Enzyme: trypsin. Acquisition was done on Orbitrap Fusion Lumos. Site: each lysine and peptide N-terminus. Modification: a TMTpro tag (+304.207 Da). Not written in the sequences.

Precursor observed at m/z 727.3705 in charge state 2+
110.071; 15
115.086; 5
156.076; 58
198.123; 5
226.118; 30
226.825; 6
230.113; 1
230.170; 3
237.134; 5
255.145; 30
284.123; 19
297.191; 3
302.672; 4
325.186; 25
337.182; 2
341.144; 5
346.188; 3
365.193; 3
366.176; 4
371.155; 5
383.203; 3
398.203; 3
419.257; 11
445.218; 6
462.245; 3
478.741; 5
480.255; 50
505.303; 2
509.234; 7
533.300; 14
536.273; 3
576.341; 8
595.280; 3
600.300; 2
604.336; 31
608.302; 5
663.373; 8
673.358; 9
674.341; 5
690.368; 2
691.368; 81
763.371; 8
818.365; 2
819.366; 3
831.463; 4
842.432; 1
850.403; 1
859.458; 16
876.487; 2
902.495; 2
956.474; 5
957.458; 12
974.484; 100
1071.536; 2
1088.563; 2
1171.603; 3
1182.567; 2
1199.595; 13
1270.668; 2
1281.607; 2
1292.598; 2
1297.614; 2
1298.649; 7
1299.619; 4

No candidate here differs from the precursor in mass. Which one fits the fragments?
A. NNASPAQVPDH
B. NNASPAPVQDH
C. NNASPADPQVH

C, that is, NNASPADPQVH. The b and y ion matches total 10 for A, 10 for B and 15 for C.

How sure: 0.99
Peak identities: 974.484 -> b7; 691.368 -> b4; 156.076 -> y1; 480.255 -> y4; 604.336 -> b3; 255.145 -> y2; 226.118 -> int. PQ; 325.186 -> int. PQV; 284.123 -> int. PAD; 859.458 -> b6; 110.071 -> imm. H; 533.300 -> b2; 1199.595 -> b9; 957.458 -> b7-NH3; 419.257 -> b1; 673.358 -> b4-H2O; 663.373 -> a4; 576.341 -> a3; 763.371 -> y7; 509.234 -> int. PADPQ; 237.134 -> y2-H2O; 341.144 -> int. DPQ; 956.474 -> b7-H2O; 608.302 -> int. PADPQV; 674.341 -> b4-NH3; 371.155 -> int. SPAD; 198.123 -> int. PQ-CO; 366.176 -> y3-NH3; 831.463 -> a6; 383.203 -> y3; 462.245 -> y4-H2O; 1171.603 -> a9; 365.193 -> y3-H2O; 595.280 -> y5; 1182.567 -> b9-NH3; 1071.536 -> b8; 505.303 -> a2; 850.403 -> y8; 842.432 -> b6-NH3